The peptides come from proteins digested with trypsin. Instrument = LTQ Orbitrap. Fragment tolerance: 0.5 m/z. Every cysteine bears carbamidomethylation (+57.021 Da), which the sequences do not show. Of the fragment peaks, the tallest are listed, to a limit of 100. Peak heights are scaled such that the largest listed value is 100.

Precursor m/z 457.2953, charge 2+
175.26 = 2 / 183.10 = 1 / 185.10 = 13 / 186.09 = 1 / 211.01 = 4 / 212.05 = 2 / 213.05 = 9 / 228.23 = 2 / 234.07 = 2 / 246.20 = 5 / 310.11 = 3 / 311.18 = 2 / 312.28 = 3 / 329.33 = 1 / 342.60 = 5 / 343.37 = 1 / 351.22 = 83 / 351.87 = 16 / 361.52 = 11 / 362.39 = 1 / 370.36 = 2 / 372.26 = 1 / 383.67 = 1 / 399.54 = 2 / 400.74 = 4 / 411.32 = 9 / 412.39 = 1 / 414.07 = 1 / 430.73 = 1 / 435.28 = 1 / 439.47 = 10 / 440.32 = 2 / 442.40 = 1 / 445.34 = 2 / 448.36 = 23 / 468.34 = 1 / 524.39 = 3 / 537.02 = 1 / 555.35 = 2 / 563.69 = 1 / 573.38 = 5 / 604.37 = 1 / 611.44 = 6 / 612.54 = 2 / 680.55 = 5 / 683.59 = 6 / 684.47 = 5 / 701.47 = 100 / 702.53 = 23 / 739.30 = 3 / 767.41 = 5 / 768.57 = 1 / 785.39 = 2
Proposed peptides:
* IVPELKSK, probability 99%
Formula: C42H76N10O12
Precursor error: +12.7 ppm
Matched intensity: 73%
Backbone bonds with an ion: 6 of 7
Assigned peaks: a2 at 185.10 | b2 at 213.05 | y2 at 234.07 | b3 at 310.11 | y6 2+ at 351.22 | y7 2+ at 400.74 | a4 at 411.32 | b4 at 439.47 | b4 iso1 at 440.32 | parent-H2O 2+ at 448.36 | a5 at 524.39 | b6 at 680.55 | y6 at 701.47 | y6 iso1 at 702.53 | b7 at 767.41 | b7 iso1 at 768.57